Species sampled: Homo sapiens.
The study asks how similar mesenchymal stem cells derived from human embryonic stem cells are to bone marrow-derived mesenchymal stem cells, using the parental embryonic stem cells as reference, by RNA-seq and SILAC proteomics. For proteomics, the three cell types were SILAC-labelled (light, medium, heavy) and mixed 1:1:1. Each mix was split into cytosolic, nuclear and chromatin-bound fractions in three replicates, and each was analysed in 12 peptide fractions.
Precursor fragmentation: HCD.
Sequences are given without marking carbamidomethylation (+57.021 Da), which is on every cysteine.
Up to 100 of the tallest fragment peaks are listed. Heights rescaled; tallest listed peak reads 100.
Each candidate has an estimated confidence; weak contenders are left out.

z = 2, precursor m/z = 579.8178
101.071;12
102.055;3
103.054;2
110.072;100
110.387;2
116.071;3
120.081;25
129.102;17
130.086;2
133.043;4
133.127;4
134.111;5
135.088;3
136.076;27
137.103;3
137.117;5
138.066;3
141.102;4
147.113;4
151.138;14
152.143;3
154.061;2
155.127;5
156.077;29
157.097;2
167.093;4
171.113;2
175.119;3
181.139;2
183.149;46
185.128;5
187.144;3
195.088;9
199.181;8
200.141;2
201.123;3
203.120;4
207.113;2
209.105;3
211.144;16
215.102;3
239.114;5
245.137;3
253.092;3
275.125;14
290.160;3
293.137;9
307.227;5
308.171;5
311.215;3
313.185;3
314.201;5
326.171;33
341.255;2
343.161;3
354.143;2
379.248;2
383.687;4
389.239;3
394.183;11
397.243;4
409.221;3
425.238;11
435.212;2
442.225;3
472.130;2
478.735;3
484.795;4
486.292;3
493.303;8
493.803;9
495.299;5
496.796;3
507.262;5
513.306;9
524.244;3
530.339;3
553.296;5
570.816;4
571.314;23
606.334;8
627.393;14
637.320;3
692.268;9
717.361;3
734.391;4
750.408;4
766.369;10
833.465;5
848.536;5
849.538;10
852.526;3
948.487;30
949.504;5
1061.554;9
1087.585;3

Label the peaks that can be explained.
101.071: immonium Q, 110.072: immonium H, 138.066: y1-H2O, 156.077: y1, 183.149: a2, 211.144: b2, 215.102: int(DV), 239.114: int(TH), 275.125: y2-H2O, 293.137: y2, 326.171: b3, 343.161: int(DVQ), 394.183: y3, 397.243: a4, 425.238: b4, 442.225: int(DVQV), 507.262: y4, 553.296: b5, 570.816: prec-H2O++, 606.334: y5, 717.361: y6-NH3, 734.391: y6, 833.465: y7, 948.487: y8

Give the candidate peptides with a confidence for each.
- PIDVQVITHH (99%)

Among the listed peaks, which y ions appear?
y1, y2, y3, y4, y5, y6, y7 and y8.

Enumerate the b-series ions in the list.
b2, b3, b4 and b5.

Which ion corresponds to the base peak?
The peak at m/z 110.072 is assigned to immonium H, which represents the immonium ion of histidine.

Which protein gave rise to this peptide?
Actin-related protein 3 (ACTR3, P61158), residues 362 to 371.